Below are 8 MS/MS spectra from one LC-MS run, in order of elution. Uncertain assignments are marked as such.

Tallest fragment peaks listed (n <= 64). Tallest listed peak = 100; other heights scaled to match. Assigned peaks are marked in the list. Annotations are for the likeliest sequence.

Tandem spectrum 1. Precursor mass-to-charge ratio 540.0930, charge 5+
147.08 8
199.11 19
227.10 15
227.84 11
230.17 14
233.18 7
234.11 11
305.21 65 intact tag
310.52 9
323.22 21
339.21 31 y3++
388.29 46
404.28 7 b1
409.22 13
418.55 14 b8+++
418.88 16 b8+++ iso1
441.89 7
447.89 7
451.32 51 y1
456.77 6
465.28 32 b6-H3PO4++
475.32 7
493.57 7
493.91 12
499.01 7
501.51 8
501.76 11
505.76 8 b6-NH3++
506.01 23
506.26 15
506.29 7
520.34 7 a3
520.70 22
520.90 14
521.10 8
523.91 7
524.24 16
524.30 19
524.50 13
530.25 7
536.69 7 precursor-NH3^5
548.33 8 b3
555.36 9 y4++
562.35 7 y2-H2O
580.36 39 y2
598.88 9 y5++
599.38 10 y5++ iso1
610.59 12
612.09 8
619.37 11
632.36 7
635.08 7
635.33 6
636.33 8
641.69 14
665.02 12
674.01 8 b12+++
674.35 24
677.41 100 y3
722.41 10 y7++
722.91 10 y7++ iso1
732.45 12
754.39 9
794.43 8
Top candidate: [+304.2071]-VSGRRS[+79.9663]PESC[+57.0215]SK[+304.2071]PEK[+304.2071]
Confidence in the match: good, 90%
Not ruled out: [+304.2071]-VS[+79.9663]GRRSPESC[+57.0215]SK[+304.2071]PEK[+304.2071] - speculative, 5%
Formula: C92[13C]21H194N27[15N]6O37PS
Calculated mass: 2695.4298 Da
Matched intensity: 46%
Backbone bonds with an ion: 8 of 14
Protein's organism: Homo sapiens
Observed mass: 2695.429 Da

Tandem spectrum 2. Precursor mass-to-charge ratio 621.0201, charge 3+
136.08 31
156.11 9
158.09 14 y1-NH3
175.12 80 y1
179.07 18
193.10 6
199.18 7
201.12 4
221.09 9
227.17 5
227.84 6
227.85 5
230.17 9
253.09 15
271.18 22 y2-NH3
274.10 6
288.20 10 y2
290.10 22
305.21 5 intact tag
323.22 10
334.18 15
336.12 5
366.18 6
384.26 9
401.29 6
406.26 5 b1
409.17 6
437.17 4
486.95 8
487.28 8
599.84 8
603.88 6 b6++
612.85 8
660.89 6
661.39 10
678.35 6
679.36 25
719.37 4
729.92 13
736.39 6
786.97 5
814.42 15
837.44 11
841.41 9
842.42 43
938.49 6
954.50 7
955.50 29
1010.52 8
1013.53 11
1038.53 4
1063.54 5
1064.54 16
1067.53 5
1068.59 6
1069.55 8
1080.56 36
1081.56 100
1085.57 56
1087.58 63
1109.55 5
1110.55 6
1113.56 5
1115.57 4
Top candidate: [+304.2071]-TTGK[+304.2071]PIEAS[+79.9663]IR
Confidence in the match: tentative, 55%
Not ruled out: [+304.2071]-TT[+79.9663]GK[+304.2071]PIEASIR - speculative, 30%
Protein's organism: Homo sapiens
Observed mass: 1860.038 Da
Probably mixed in: [+304.2071]-TTDGYLLR, 2+, precursor 621.85. Ions: y3 (401.29), b4 (679.36), y6 (736.39), y7 (837.44), b5 (842.42), b6 (955.50), b7 (1068.59)

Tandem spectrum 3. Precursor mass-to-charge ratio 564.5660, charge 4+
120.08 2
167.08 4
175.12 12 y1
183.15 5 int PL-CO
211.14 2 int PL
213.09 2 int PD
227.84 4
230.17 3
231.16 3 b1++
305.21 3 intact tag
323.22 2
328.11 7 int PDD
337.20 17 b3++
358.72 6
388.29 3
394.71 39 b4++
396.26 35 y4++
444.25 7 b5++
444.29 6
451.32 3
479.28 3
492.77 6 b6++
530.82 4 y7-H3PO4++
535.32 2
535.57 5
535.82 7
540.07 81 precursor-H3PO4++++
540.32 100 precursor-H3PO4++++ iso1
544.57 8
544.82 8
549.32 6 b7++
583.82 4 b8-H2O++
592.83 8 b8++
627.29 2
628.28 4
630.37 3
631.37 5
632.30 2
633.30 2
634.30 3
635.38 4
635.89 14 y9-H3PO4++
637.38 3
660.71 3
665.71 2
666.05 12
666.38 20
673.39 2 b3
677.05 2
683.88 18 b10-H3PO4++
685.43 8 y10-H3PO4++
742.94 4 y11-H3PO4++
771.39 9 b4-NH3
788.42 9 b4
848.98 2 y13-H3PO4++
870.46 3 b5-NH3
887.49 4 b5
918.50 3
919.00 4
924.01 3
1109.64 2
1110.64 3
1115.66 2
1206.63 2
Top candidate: [+304.2071]-RPDDVPLSLS[+79.9663]PSK[+304.2071]R
Confidence in the match: good, 90%
Not ruled out: [+304.2071]-RPDDVPLS[+79.9663]LSPSK[+304.2071]R - speculative, 10%
Formula: C83[13C]14H166N23[15N]4O31P
Calculated mass: 2254.2332 Da
Matched intensity: 73%
Backbone bonds with an ion: 9 of 13
Protein's organism: Homo sapiens
Observed mass: 2254.235 Da

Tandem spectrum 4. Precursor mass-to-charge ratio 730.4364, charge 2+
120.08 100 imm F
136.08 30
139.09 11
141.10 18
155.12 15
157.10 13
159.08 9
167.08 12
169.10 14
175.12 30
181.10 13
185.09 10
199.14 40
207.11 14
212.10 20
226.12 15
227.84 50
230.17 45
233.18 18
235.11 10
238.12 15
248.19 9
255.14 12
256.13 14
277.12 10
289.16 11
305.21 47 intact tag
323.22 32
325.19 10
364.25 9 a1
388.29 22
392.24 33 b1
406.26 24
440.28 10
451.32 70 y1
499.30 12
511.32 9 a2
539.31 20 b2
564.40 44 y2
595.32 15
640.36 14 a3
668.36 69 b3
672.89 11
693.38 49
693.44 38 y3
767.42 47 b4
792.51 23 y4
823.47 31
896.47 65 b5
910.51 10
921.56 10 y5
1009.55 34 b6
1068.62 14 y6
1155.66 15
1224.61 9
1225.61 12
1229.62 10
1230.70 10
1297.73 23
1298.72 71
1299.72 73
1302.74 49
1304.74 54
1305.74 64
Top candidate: [+304.2071]-SFEVELK[+304.2071]
Confidence in the match: firm, 99%
Formula: C55[13C]14H112N10[15N]4O19
Calculated mass: 1458.8579 Da
Matched intensity: 38%
Backbone bonds with an ion: 6 of 6
Protein's organism: Homo sapiens
Observed mass: 1458.858 Da

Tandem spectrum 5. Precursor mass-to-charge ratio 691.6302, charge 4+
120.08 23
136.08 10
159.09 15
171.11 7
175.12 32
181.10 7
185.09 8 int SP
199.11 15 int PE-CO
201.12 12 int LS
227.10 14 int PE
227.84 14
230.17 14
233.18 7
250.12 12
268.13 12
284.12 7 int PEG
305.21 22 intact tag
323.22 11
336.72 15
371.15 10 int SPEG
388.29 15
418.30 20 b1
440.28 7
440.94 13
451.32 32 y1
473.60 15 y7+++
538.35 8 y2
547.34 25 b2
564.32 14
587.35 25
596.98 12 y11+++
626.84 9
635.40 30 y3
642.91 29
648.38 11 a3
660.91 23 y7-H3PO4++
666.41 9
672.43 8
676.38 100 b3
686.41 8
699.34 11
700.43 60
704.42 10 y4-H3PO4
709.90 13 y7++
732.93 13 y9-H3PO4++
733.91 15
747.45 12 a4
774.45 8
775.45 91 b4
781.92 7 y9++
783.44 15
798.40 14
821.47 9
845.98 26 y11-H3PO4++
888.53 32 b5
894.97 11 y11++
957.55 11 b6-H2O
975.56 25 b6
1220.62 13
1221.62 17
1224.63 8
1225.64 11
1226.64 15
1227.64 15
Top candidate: [+304.2071]-IEEVLSPEGSPSK[+304.2071]S[+79.9663]PSK[+304.2071]
Confidence in the match: good, 90%
Not ruled out: [+304.2071]-IEEVLSPEGSPS[+79.9663]K[+304.2071]SPSK[+304.2071] - speculative, 5%
Formula: C100[13C]21H203N22[15N]6O41P
Calculated mass: 2762.4925 Da
Matched intensity: 54%
Backbone bonds with an ion: 11 of 16
Protein's organism: Homo sapiens
Observed mass: 2762.492 Da

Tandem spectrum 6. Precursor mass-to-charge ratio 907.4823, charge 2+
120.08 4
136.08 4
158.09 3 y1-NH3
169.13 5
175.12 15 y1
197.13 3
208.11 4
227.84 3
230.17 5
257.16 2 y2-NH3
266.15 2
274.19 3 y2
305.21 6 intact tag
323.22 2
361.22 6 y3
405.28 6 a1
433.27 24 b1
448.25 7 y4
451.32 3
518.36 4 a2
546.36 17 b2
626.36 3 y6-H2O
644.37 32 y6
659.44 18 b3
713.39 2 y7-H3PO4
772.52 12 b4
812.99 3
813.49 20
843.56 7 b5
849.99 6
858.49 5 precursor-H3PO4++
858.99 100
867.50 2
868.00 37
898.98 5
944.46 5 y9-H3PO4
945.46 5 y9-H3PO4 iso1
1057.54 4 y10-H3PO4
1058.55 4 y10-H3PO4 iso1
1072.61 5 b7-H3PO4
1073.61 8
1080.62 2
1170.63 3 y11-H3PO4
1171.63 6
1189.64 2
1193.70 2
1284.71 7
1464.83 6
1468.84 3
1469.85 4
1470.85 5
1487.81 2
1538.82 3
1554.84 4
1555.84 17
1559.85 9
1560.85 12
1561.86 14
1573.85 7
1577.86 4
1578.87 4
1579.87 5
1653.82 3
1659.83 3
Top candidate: [+304.2071]-QILIAC[+57.0215]S[+79.9663]PVSSVR
Confidence in the match: firm, 99%
Formula: C69[13C]7H134N19[15N]2O25PS
Calculated mass: 1812.9494 Da
Matched intensity: 37%
Backbone bonds with an ion: 10 of 12
Protein's organism: Homo sapiens
Observed mass: 1812.950 Da

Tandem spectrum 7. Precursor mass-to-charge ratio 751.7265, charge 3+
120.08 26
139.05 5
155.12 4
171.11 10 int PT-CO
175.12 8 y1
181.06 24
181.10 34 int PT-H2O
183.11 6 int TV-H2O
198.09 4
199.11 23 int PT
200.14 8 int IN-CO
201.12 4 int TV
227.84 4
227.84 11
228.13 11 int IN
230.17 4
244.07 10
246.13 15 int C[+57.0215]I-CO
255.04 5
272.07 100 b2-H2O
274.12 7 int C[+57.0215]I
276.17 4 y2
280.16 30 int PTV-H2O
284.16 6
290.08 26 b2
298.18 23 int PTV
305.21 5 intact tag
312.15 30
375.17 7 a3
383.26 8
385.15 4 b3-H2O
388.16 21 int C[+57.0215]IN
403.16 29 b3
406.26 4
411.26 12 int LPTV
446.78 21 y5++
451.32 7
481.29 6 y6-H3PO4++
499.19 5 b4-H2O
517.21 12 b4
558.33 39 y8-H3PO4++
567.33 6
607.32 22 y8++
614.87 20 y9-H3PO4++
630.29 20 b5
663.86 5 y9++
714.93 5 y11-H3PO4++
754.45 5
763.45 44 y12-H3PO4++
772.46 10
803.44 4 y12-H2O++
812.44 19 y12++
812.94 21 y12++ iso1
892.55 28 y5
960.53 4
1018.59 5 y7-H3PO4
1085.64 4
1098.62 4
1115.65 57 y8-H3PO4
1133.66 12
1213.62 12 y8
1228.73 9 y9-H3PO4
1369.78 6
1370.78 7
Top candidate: [+42.0106]-SC[+57.0215]INLPTVLPGS[+79.9663]PSK[+304.2071]TR
Confidence in the match: firm, 99%
Formula: C88[13C]7H163N24[15N]2O32PS
Calculated mass: 2252.1561 Da
Matched intensity: 78%
Backbone bonds with an ion: 9 of 16
Protein's organism: Homo sapiens
Observed mass: 2252.158 Da

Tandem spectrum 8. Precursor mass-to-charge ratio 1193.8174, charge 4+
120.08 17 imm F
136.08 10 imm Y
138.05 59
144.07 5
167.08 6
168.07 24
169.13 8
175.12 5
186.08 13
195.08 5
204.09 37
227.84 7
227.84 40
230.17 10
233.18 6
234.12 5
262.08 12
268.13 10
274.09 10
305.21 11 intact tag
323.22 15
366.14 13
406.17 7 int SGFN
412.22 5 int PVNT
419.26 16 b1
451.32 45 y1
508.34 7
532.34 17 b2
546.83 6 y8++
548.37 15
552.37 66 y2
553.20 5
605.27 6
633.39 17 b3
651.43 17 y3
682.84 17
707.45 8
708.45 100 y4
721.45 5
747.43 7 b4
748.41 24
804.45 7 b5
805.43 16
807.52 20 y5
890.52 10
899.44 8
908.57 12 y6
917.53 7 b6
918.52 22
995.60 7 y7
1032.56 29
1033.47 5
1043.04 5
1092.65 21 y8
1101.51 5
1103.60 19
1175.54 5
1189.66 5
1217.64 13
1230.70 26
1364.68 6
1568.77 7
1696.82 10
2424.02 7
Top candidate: [+304.2071]-NLTNGLNANM[+15.9949]GFQTSGFNM[+15.9949]PVNTNQNFYSS[+79.9663]PSTVGVTK[+304.2071]
Confidence in the match: tentative, 55%
Not ruled out: [+304.2071]-NLTNGLNANM[+15.9949]GFQTSGFNM[+15.9949]PVNTNQNFYS[+79.9663]SPSTVGVTK[+304.2071] - speculative, 15%; [+304.2071]-NLTNGLNANM[+15.9949]GFQTS[+79.9663]GFNM[+15.9949]PVNTNQNFYSSPSTVGVTK[+304.2071] - speculative, 5%
Observed mass: 4771.240 Da

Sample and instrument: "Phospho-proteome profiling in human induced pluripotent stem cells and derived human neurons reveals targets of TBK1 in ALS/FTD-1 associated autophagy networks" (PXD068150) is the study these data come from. The sample material stems from Homo sapiens. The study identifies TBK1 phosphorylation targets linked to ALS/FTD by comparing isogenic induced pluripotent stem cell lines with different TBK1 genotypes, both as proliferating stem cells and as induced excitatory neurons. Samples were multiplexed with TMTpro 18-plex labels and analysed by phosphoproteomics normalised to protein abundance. Conditions of this sample: method: TMTpro 18-plex, Orbitrap HCD MS2. The proteins were cleaved with trypsin. Fragmented using HCD.